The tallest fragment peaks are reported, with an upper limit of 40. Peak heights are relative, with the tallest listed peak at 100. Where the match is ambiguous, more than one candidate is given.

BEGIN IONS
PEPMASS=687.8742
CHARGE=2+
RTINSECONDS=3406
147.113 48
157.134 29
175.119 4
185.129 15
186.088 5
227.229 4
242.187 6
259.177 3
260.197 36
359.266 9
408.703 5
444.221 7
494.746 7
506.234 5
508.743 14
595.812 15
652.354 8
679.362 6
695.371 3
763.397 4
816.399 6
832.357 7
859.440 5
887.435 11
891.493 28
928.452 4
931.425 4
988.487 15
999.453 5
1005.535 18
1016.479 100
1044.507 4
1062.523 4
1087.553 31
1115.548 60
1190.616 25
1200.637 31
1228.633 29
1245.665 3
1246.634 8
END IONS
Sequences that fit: not identified
Neutral mass: 1373.734 Da

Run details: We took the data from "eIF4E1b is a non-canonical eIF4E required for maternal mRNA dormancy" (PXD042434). The sample was sourced from Danio rerio. Enzyme used for proteolysis: trypsin. The technique used to fragment the peptides was HCD.